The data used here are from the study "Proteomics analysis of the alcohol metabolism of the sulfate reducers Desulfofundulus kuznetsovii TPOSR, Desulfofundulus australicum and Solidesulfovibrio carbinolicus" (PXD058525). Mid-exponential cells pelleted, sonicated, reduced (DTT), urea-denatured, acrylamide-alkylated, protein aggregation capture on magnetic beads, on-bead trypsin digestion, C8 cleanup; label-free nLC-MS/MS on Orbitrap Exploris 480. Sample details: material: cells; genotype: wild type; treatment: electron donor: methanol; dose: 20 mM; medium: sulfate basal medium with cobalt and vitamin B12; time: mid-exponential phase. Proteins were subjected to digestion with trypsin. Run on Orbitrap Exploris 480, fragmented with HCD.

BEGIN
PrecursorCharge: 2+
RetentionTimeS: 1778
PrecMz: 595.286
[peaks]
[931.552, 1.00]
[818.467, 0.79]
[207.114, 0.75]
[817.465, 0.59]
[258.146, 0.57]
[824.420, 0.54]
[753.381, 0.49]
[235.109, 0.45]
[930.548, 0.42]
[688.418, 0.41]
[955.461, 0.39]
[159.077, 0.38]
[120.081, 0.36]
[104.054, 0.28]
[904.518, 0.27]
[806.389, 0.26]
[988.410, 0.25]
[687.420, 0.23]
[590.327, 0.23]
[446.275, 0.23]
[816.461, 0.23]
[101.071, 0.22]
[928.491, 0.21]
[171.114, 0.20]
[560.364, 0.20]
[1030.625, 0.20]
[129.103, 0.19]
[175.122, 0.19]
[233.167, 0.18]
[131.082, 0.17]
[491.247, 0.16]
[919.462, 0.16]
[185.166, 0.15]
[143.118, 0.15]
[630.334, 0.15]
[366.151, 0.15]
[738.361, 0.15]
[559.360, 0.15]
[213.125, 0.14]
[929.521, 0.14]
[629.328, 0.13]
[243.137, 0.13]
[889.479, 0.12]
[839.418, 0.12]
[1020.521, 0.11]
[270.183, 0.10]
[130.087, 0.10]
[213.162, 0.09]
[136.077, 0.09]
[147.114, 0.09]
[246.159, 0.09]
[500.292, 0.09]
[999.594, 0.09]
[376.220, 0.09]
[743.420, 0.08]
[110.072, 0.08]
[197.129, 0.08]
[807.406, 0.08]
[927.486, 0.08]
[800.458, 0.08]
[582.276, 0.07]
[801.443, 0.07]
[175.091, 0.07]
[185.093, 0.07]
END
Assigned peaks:
- y1 +K, 147.114
- y4 +ASA, 376.220
- y5 +D, 491.247
- y7 +YV, 753.381
- y8 +A, 824.420
- y9 +M, 955.461
- b2 +SF, 235.109
- b3 +M, 366.151
- y1-H2O, 129.103
- y1-NH3, 130.087
- a2, 207.114
- immonium M, 104.054
- immonium F, 120.081
- immonium Y, 136.077
Candidates:
#1 SFMAYVDASAK (prob. 99%)
Theoretical neutral mass: 1188.5485 Da
Matched intensity: 28%
Protein match: Methyl-accepting chemotaxis protein (C3Y92_13485, A0A4P6HPY8)
Residues: 212-222
Precursor neutral mass: 1188.557 Da
Residues the ladder does not order: S1-F2, Y5-V6, A8-A10
Likely also present: SAVLEQLSLAR/2 at m/z 593.85, with b2 159.077, y1 175.122, y2 246.159, b3 258.146, y4 446.275, y5 559.360, y6 687.420, y7 816.461